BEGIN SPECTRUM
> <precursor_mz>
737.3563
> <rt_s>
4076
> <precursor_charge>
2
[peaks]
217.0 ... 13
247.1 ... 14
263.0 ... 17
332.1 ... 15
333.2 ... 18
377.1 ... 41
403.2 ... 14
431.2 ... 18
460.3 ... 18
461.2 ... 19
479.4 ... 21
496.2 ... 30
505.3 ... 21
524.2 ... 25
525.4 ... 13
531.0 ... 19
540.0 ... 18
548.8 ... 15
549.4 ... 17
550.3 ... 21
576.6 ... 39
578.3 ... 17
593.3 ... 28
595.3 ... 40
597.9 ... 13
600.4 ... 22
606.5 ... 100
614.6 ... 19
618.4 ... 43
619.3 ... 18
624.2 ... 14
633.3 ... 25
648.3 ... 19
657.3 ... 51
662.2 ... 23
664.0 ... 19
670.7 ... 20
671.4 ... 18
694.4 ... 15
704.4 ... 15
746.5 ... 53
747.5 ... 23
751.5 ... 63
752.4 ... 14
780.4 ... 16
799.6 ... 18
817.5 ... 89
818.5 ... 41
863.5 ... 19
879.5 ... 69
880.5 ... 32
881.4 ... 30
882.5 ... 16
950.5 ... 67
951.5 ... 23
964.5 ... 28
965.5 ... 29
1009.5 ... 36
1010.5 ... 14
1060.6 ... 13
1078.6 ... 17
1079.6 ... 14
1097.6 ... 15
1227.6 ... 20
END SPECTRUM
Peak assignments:
- y_2, 247.1
- y_5, 593.3
- y_6, 694.4
- y_7, 751.5
- y_8, 879.5
- y_9, 950.5
- y_10, 1097.6
- y_10²⁺, 549.4
- y_11²⁺, 606.5
- y_12²⁺, 664.0
- b_2, 263.0
- b_3, 377.1
- b_4, 524.2
- b_5, 595.3
- b_7, 780.4
- b_9, 1009.5
- b_11, 1227.6
- b_5-NH3, 578.3
- b_8-H2O, 863.5
- b_10-H2O, 1078.6
- a_4, 496.2
- y_7+i, 752.4
- y_8+i, 880.5
- y_9+i, 951.5
- b_9+i, 1010.5
- b_10-H2O+i, 1079.6
Possible identities: {"FDNFAKGTKSMLD": "confident"}
Modifications: none; Molecular formula: C65H100N16O21S; Monoisotopic mass: 1472.6970 Da; Explained intensity: 46%; Backbone bonds with an ion: 10 of 12; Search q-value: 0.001; Measured neutral mass: 1472.698 Da; Cleavage: one end was not made by the enzyme; Residues the ladder does not order: S10-M11, L12-D13

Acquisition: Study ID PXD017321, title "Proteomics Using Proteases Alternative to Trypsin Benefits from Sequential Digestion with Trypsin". The origin of the sample is Schizosaccharomyces pombe OY26. Recorded for this sample: strain: oy26; material: whole cell lysate; extract: in-gel digest with GluC. Digestion was done with Glu-C. Instrument = LTQ Orbitrap Elite; fragmentation = CID. Expect fragment mass errors of up to 0.5 m/z.